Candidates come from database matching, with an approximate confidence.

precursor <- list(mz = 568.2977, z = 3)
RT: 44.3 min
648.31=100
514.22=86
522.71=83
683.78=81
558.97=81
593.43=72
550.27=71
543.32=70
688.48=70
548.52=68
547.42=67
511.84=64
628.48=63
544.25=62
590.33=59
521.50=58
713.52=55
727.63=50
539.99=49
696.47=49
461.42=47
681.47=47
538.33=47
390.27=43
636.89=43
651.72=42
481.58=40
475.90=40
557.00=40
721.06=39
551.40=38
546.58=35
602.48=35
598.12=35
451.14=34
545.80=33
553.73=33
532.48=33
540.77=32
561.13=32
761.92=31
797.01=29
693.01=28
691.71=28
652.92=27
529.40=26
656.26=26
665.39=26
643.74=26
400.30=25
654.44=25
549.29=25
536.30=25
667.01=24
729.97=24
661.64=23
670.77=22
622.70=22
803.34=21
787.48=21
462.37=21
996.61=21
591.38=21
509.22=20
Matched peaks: 390.27 = y4 | 590.33 = y6 | 538.33 = y11(2+) | 729.97 = y15(2+) | 529.40 = b5 | 628.48 = b6 | 996.61 = b10-H2O | 591.38 = y6+i
Best match: IMGVQVPSDSVSLASGR - fairly confident
PTMs: none | Chemical formula: C71H123N21O25S | Bond coverage: 5 of 16 | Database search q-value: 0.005 | Protein's organism: Trypanosoma brucei

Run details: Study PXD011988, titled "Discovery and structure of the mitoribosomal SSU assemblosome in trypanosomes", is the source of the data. Source species: Trypanosoma brucei brucei TREU927. Conditions of this sample: strain: TREU927; material: affinity-purified mitoribosomal small subunit assembly intermediate. Proteins were subjected to digestion with trypsin. The mass spectrometer used for acquisition was LTQ Orbitrap Elite. Fragment m/z values are accurate only to about 0.5.